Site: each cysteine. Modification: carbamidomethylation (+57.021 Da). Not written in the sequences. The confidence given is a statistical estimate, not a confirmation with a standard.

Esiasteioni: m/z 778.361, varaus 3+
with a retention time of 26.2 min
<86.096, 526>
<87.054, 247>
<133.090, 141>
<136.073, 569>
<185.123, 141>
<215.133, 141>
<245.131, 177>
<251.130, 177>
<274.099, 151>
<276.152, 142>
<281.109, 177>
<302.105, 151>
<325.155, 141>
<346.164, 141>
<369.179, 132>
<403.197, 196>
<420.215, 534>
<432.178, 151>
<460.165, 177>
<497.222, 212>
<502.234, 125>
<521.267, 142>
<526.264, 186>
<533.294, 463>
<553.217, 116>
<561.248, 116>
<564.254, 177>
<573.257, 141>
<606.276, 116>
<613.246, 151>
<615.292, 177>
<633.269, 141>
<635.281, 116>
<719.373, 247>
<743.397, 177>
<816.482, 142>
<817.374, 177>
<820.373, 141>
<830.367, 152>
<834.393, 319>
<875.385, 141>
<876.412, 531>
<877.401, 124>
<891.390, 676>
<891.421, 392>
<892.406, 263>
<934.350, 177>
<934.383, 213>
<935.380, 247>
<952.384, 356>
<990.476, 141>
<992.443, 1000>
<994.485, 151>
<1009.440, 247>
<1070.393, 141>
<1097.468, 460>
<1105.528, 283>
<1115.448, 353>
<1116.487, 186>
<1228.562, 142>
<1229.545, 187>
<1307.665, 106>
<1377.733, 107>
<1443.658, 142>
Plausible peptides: {"TPFMSDWSYLITGDGEIGSEK": "99%"}
Theoretical neutral mass: 2332.0569 Da
Share of listed intensity explained: 42%
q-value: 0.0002
Protein match: Glycosyltransferase family 8 protein (F7218_06720, A0A7K1P1H7)
Species: Helicobacter pylori
Measured neutral mass: 2332.061 Da
Assigned peaks: 276.152 (y(2)); 420.215 (y(4)); 533.294 (y(5)); 834.393 (y(8)); 891.390 (y(9)); 992.443 (y(10)); 1105.528 (y(11)); 564.254 (b(5)); 952.384 (b(8)); 1115.448 (b(9)); 346.164 (y(3)-NH3); 817.374 (y(8)-NH3); 876.412 (y(16)-H2O 2+); 934.383 (b(8)-H2O); 86.096 (immonium L/I); 935.380 (b(8)-H2O M+1)

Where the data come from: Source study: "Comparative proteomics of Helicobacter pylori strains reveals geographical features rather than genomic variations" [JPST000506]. Experimental condition: organism: Helicobacter pylori. enzyme=trypsin.